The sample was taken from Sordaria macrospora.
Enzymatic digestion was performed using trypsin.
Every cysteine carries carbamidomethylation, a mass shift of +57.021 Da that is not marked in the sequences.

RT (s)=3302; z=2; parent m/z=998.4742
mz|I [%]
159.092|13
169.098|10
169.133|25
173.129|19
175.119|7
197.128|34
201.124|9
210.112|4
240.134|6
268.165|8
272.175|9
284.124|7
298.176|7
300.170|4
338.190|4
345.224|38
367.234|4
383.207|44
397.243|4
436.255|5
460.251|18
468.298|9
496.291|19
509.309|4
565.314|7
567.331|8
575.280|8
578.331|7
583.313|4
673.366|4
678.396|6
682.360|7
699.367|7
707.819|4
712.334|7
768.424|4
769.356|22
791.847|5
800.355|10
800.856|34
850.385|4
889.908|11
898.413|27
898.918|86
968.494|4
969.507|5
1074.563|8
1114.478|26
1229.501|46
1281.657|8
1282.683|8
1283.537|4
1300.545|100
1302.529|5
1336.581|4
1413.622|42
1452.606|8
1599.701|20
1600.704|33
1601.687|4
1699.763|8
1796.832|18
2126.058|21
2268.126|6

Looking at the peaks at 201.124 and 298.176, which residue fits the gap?
The residue matching the gap of 97.052 is proline (P), residue mass 97.053.

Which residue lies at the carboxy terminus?
Arginine, symbol R.

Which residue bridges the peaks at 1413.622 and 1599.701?
Measured gap 186.079 versus residue mass 186.079: a match to tryptophan (W).

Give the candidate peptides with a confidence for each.
TVPVWLADDTEGHDDGIR - 99%

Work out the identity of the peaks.
175.119 y1; 345.224 y3; 460.251 y4; 575.280 y5; 712.334 y6; 769.356 y7; 898.413 y8; 1114.478 y10; 1229.501 y11; 1300.545 y12; 1413.622 y13; 1599.701 y14; 800.355 y14(2+); 201.124 b2; 298.176 b3; 397.243 b4; 791.847 y14-17(2+); 889.908 y16-17(2+); 565.314 b5-18; 678.396 b6-18; 173.129 a2; 169.133 int. VP-28; 197.128 int. VP; 272.175 int. WL-28; 300.170 int. WL; 383.207 int. PVW; 496.291 int. PVWL; 567.331 int. PVWLA; 682.360 int. PVWLAD; 159.092 imm(W); 1600.704 y14 iso1